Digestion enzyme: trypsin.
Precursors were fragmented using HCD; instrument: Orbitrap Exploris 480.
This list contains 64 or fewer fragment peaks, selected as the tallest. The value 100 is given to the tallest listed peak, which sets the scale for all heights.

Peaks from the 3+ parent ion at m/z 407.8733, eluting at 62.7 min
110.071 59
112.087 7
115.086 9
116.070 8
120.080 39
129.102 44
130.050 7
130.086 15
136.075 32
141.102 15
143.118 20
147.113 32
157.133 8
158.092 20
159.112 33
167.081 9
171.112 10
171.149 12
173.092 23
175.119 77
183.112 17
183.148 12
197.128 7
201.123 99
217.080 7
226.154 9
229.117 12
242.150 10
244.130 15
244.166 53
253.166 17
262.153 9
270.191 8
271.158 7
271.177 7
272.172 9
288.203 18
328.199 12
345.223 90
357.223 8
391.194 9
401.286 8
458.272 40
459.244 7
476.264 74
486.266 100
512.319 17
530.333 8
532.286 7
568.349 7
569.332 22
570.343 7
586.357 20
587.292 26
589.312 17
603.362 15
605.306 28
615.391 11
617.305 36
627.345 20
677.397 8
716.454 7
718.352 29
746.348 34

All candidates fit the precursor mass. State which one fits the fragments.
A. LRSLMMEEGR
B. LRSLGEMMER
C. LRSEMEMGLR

C, i.e. LRSEMEMGLR.

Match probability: 0.99
Assignments:
* 175.119 = y1
* 288.203 = y2
* 345.223 = y3
* 476.264 = y4
* 605.306 = y5
* 270.191 = b2
* 357.223 = b3
* 486.266 = b4
* 617.305 = b5
* 746.348 = b6
* 158.092 = y1-NH3
* 271.177 = y2-NH3
* 328.199 = y3-NH3
* 587.292 = y5-H2O
* 253.166 = b2-NH3
* 458.272 = a4
* 589.312 = a5
* 718.352 = a6
* 112.087 = imm(R-NH3)